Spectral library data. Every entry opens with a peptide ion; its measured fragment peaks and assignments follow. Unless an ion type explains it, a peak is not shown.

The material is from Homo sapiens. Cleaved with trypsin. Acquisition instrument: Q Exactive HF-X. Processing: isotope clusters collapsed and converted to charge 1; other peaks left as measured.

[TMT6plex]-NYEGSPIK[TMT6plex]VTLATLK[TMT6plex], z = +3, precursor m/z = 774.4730
136.076, 11.5 imm. Y
230.171, 100.0 whole tag
316.219, 4.2 a1
344.214, 14.8 b1
376.277, 53.8 y1
479.283, 4.8 a2
489.361, 7.2 y2
507.278, 5.6 b2
590.409, 9.5 y3
636.322, 7.6 b3
661.446, 11.0 y4
693.342, 4.2 b4
752.381, 4.6 a5
780.376, 9.2 b5
875.580, 10.2 y6
974.647, 4.6 y7
990.517, 4.4 b7
1319.780, 5.2 a8
1331.909, 6.5 y8
1347.772, 22.4 b8
1446.841, 10.4 b9
1542.045, 7.6 y10
1660.975, 6.5 b11
1686.102, 4.6 y12
1732.012, 7.0 b12
1833.064, 4.3 b13
2321.417, 69.1 prec
Confidence in the match: near certain

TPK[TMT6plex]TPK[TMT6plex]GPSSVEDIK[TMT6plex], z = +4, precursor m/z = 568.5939
102.055, 4.6 imm. E
155.082, 6.1 int(GP)
171.113, 9.5 a2
199.108, 9.5 b2
230.171, 90.1 whole tag
376.277, 100.0 y1
455.319, 19.4 int(PK[TMT6plex])
489.361, 58.8 y2
512.341, 9.1 int(PK[TMT6plex]G)
538.357, 20.8 b3-H2O
556.367, 23.2 b3
564.334, 4.1 prec-NH3⁴⁺
604.388, 47.1 y3
639.403, 7.3 b4-H2O
657.415, 11.5 b4
715.419, 9.9 y4-H2O
733.430, 41.9 y4
832.500, 5.0 y5
1010.679, 11.5 int(PK[TMT6plex]TPK[TMT6plex])
1111.727, 34.4 b6
1150.738, 4.9 b7-H2O
1168.747, 16.6 b7
1352.832, 7.5 b9
1411.874, 8.4 a10
1421.854, 14.2 b10-H2O
1439.868, 18.7 b10
1614.951, 17.9 y11
1783.007, 10.9 b13
Confidence in the match: near certain

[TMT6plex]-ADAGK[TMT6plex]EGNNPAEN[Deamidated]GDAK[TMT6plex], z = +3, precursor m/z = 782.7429
102.055, 4.2 imm. E
230.171, 88.6 whole tag
273.214, 4.8 a1
301.209, 6.9 b1
376.277, 14.3 y1
416.236, 30.4 b2
447.314, 54.0 y2
487.273, 4.5 b3
619.363, 34.2 y4
863.434, 7.6 y6
901.554, 6.4 b5
934.472, 7.6 y7
965.999, 6.6 y15²⁺
1030.596, 12.9 b6
1031.525, 27.1 y8
1173.668, 5.8 a8
1201.658, 22.4 b8
1287.709, 19.5 a9
1298.680, 4.8 b9-NH3
1315.704, 61.0 b9
1412.755, 9.2 b10
1455.801, 4.8 a11
1466.770, 18.4 b11-NH3
1483.799, 10.5 b11
1612.839, 8.4 b12
1727.867, 25.2 b13
1899.915, 15.8 b15
2346.224, 100.0 prec
Confidence in the match: near certain